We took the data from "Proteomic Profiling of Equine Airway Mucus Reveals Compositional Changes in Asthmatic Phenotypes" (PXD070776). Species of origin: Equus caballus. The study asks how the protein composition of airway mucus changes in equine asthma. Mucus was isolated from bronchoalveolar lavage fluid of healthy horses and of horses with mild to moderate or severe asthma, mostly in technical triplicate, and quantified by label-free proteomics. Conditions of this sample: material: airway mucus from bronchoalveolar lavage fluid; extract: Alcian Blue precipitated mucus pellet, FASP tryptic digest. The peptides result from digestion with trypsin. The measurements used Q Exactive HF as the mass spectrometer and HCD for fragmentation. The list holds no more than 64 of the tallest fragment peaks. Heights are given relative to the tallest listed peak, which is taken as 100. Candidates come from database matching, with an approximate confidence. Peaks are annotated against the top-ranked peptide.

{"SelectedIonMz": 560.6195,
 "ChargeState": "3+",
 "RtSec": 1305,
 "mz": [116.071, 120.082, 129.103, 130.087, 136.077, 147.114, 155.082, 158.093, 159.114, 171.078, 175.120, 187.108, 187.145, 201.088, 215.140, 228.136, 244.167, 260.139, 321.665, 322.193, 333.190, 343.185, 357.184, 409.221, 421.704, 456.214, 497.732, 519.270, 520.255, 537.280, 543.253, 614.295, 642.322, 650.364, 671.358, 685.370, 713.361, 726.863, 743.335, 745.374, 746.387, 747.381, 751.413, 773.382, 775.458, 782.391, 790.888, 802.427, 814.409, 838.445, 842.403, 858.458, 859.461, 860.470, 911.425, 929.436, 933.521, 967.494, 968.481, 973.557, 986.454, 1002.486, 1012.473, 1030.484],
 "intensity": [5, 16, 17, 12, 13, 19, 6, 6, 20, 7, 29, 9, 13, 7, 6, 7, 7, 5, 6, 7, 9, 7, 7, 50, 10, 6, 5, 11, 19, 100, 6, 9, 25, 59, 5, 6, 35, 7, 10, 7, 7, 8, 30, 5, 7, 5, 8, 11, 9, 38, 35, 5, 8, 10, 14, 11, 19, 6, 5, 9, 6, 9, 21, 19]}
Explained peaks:
y1+ +R: 175.120
y3+ +SF: 409.221
y4+ +Q: 537.280
y5+ +L: 650.364
y6+ +T: 751.413
y7+ +S: 838.445
y8+ +E: 967.494
y12++: 726.863
y13++ +Q: 790.888
b2+ +VQ: 228.136
b5+ +REE: 642.322
b5++: 321.665
b6+ +A: 713.361
b6++: 357.184
b7+ +E: 842.403
b7++: 421.704
b8+ +S: 929.436
b9+ +T: 1030.484
y1-NH3+: 158.093
y4-H2O+: 519.270
y4-NH3+: 520.255
y4-H2O++: 260.139
b8-H2O+: 911.425
b8-H2O++: 456.214
b9-H2O+: 1012.473
a6+: 685.370
a7+: 814.409
a9+: 1002.486
int. TL-CO: 187.145
int. EA: 201.088
int. TL: 215.140
int. QREE: 543.253
immonium F: 120.082
Shortlist:
* VQREEAESTLQSFR [confident, 99%]
Formula: C70H114N22O26; Monoisotopic mass: 1678.8275 Da; Mass error: +5.5 ppm; Share of listed intensity explained: 70%; Neutral mass: 1678.837 Da; Termini: one end was not made by the enzyme; Order not fixed by the main ion series: R3-E5, S12-F13